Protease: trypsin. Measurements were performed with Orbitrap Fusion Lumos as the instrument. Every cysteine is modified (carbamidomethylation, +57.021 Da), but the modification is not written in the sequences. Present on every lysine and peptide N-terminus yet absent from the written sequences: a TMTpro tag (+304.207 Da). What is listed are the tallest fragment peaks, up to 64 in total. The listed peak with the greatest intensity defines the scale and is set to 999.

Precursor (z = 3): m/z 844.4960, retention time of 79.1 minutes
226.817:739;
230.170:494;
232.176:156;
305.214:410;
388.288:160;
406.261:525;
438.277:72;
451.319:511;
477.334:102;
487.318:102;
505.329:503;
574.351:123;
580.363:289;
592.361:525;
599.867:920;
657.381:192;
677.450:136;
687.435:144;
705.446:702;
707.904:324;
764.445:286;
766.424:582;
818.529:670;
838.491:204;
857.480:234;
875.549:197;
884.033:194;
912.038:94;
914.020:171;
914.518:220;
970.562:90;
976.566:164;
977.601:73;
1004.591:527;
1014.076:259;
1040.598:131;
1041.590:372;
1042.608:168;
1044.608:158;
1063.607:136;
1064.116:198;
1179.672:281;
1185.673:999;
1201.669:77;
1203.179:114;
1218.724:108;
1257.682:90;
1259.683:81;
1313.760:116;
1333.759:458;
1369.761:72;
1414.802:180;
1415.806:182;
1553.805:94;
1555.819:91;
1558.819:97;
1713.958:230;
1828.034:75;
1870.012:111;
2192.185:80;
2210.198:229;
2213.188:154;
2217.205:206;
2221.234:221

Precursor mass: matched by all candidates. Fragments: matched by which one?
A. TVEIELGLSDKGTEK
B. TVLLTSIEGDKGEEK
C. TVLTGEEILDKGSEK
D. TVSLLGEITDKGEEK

The answer is D, TVSLLGEITDKGEEK. How many b and y ions match? 7 for A, 14 for B, 7 for C and 26 for D.

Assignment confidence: very strong, 99%
What each peak is:
y1+	451.319
y2+	580.363
y4+	766.424
y5++	599.867
y6+	1313.760
y6++	657.381
y7+	1414.802
y7++	707.904
y8++	764.445
y10+	1713.958
y10++	857.480
y11++	914.020
y12++	970.562
y13++	1014.076
y14++	1063.607
b1+	406.261
b2+	505.329
b3+	592.361
b4+	705.446
b5+	818.529
b6+	875.549
b7+	1004.591
b9+	1218.724
b10+	1333.759
b12++	912.038
b13++	976.566
b2-H2O+	487.318
b3-H2O+	574.351
b4-H2O+	687.435
a2+	477.334
a4+	677.450
p-H2O+++	838.491
whole tag	305.214
y11++ M+1	914.518
y14++ M+1	1064.116
y7+ M+1	1415.806